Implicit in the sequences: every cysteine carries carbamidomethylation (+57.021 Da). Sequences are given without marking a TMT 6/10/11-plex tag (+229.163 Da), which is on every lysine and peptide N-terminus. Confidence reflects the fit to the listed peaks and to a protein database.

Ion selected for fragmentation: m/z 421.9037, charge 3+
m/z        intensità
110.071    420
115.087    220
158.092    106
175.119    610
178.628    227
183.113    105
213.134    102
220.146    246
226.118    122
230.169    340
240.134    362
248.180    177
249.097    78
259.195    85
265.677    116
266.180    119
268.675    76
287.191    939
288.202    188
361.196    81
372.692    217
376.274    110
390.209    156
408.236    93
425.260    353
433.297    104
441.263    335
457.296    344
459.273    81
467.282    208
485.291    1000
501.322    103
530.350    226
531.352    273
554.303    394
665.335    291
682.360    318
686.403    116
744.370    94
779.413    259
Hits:
1. GPTPQEHLR	99%
Modifications: only the fixed ones
Formula: C52[13C]4H91N16[15N]O16
Monoisotopic mass: 1262.6934 Da
Error: -3.3 ppm
Bond coverage: 7 of 8
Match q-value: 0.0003
Residues the ladder does not order: P2-T3
Labelled peaks: y_1 = 175.119, y_2 = 288.202, y_3 = 425.260, y_3 2+ = 213.134, y_4 = 554.303, y_5 = 682.360, y_6 = 779.413, y_6 2+ = 390.209, b_1 = 287.191, b_3 = 485.291, y_1-NH3 = 158.092, y_3-NH3 = 408.236, y_5-NH3 = 665.335, b_3-H2O = 467.282, a_1 = 259.195, a_3 = 457.296, int. PQ = 226.118, imm. H = 110.071, intact tag = 230.169

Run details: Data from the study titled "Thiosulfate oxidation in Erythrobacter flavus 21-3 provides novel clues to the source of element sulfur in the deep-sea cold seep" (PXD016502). The origin of the sample is Qipengyuania flava. Recorded for this sample: strain: 21-3; genome: CP032228; material: cells; genotype: wild type; medium: 2216E marine broth in artificial seawater. Digest: trypsin. Instrument: Q Exactive Plus (fragmentation by HCD).